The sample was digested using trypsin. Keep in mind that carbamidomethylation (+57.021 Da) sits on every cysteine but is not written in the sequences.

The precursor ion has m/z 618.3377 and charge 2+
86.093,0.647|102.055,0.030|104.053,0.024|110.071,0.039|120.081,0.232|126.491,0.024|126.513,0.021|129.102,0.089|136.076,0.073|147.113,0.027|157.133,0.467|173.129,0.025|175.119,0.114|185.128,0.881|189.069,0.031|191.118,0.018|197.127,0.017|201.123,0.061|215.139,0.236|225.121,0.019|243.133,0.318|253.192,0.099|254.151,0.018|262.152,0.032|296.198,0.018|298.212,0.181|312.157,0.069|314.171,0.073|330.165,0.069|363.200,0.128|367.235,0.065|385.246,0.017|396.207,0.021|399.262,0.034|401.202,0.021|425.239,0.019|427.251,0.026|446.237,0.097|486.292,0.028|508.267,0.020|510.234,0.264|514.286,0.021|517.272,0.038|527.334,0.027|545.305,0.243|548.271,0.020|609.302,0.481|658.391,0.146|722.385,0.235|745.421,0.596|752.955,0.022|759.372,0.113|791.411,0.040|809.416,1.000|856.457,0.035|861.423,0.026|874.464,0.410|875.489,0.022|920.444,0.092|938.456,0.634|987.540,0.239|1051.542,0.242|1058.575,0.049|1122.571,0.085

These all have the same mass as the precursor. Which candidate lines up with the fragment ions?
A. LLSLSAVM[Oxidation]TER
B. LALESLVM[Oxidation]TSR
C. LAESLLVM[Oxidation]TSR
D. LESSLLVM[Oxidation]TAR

Result: B, LALESLVM[Oxidation]TSR.

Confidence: almost certain
Peak identities: {"y(7)": 809.416, "b(2)": 185.128, "y(8)": 938.456, "y(7)-CH4SO": 745.421, "y(5)": 609.302, "a(2)": 157.133, "y(8)-CH4SO": 874.464, "int(LE)": 243.133, "y(4)": 510.234, "y(5)-CH4SO": 545.305, "y(9)": 1051.542, "y(9)-CH4SO": 987.540, "int(LE-CO)": 215.139, "y(6)": 722.385, "b(3)": 298.212, "y(6)-CH4SO": 658.391, "y(3)": 363.200, "y(1)": 175.119, "y(4)-CH4SO": 446.237, "y(8)-H2O": 920.444, "y(10)": 1122.571, "int(ALE)": 314.171, "int(LES-H2O)": 312.157, "int(LES)": 330.165, "int(SL)": 201.123, "y(10)-CH4SO": 1058.575, "y(7)-H2O": 791.411, "y(9)-H2O^2": 517.272, "a(4)": 399.262, "y(2)": 262.152, "imm. E": 102.055, "a(5)": 486.292, "b(4)": 427.251, "int(SL-CO)": 173.129, "imm. M": 104.053, "int(ALES)": 401.202, "y(7)-H2O^2": 396.207, "b(5)": 514.286, "int(LE-H2O)": 225.121}